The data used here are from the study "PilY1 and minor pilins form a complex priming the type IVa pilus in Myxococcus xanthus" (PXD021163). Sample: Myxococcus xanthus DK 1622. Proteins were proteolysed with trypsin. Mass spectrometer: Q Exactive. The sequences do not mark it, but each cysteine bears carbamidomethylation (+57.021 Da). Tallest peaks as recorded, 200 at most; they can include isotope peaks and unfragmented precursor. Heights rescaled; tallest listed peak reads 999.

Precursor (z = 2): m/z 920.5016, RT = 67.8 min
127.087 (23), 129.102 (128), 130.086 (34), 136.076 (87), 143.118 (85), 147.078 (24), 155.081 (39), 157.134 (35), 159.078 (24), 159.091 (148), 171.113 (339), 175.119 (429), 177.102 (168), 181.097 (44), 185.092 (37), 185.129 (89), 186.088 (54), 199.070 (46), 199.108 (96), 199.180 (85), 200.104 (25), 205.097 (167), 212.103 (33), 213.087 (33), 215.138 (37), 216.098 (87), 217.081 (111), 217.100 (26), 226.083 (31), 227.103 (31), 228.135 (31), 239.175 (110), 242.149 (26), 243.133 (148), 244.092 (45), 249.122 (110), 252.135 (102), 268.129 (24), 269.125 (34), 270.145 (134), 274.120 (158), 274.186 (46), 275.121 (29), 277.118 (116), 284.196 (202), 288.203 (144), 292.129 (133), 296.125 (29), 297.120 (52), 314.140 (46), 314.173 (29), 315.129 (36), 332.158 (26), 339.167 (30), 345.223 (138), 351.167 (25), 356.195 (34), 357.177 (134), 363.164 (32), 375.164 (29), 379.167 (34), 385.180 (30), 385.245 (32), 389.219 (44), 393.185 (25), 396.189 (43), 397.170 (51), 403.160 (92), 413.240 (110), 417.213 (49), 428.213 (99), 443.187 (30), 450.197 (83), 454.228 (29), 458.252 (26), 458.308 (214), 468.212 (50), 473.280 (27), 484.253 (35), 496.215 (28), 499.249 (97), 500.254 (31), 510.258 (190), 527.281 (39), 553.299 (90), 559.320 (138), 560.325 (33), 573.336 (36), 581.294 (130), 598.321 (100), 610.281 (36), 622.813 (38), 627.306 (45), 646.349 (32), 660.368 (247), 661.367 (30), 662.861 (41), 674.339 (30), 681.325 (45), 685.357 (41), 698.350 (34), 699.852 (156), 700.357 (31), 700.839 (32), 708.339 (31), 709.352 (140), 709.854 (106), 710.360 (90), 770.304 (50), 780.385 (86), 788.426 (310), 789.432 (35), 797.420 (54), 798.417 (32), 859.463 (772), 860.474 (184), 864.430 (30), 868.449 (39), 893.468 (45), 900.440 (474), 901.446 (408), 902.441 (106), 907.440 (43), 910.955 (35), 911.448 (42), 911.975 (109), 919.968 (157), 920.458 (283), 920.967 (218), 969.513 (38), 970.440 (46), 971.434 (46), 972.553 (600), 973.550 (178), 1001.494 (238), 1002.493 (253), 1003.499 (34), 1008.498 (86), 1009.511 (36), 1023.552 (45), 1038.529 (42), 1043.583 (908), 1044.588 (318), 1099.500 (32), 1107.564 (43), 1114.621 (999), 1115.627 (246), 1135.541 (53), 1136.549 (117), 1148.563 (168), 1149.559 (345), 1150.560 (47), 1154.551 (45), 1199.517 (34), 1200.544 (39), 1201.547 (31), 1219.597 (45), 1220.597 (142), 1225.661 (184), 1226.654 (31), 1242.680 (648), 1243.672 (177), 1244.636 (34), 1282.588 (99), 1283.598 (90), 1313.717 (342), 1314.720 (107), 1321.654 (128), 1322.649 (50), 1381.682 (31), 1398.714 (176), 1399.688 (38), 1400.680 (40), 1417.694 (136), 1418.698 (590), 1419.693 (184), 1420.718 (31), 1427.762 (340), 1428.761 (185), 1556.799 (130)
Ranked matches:
#1 VALENAQAALAQSDLAVR, probability 99%
Chemical formula: C78H134N24O27
Calculated monoisotopic mass: 1838.9850 Da
Source protein: Efflux transporter, outer membrane efflux protein (MXAN_3905, Q1D5I8)
Species: Myxococcus xanthus
Residues the ladder does not order: V1-A2
Labelled peaks: 143.118 a(2), 157.134 int(AL-CO), 171.113 b(2), 175.119 y(1), 185.129 int(AL), 186.088 int(NA), 200.104 int(AQ), 215.138 int(LE-CO), 216.098 int(QS), 217.100 int(QS) 13C, 226.083 int(EN-H2O), 243.133 int(LE), 244.092 int(EN), 274.186 y(2), 284.196 b(3), 297.120 int(ENA-H2O), 314.173 int(ALE), 315.129 int(ENA), 339.167 int(LEN-H2O), 345.223 y(3), 357.177 int(LEN), 385.180 int(NAQA), 385.245 a(4), 413.240 b(4), 428.213 int(ALEN), 443.187 int(ENAQ), 458.308 y(4), 510.258 b(5)-NH3, 527.281 b(5), 573.336 y(5), 581.294 b(6)-NH3, 598.321 b(6), 660.368 y(6), 661.367 y(6) 13C, 709.352 b(7)-NH3, 710.360 b(7)-NH3 13C, 780.385 b(8)-NH3, 788.426 y(7), 789.432 y(7) 13C, 797.420 b(8), 798.417 b(8) 13C, 859.463 y(8), 868.449 b(9), 972.553 y(9), 973.550 y(9) 13C, 1043.583 y(10), 1044.588 y(10) 13C, 1114.621 y(11), 1115.627 y(11) 13C, 1225.661 y(12)-NH3, 1226.654 y(12)-NH3 13C, 1242.680 y(12), 1243.672 y(12) 13C, 1313.717 y(13), 1314.720 y(13) 13C, 1427.762 y(14), 1428.761 y(14) 13C, 1556.799 y(15)